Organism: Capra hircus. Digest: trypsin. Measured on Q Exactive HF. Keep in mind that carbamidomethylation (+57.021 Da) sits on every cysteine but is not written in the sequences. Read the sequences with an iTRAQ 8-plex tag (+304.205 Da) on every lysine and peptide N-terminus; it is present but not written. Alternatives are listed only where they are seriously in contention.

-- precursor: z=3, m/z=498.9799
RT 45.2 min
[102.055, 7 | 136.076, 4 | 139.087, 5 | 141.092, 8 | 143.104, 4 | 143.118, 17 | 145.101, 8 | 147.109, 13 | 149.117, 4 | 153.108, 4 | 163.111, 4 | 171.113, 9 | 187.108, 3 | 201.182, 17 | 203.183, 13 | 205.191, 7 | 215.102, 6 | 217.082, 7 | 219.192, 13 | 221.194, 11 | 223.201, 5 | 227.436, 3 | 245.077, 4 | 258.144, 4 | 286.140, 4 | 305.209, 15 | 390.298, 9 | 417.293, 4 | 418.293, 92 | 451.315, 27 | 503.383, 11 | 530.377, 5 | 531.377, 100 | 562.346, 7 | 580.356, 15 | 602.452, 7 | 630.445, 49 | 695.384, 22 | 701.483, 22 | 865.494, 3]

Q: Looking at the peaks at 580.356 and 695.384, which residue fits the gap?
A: The interval measures 115.028 and matches aspartate (D), residue mass 115.027.

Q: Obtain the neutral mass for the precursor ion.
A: Computed: 1493.918 Da. Method: (m/z − 1.00728) × 3.

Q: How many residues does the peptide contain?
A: The peptide has 8 residues.

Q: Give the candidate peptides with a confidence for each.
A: LLVAVDEK, very high

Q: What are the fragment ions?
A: 451.315 [y1], 580.356 [y2], 695.384 [y3], 865.494 [y5], 418.293 [b1], 531.377 [b2], 630.445 [b3], 701.483 [b4], 562.346 [y2-H2O], 390.298 [a1], 503.383 [a2], 602.452 [a3], 143.118 [int VA-CO], 171.113 [int VA], 187.108 [int VD-CO], 215.102 [int VD], 217.082 [int DE-CO], 245.077 [int DE], 286.140 [int AVD], 102.055 [Imm-E], 305.209 [whole tag]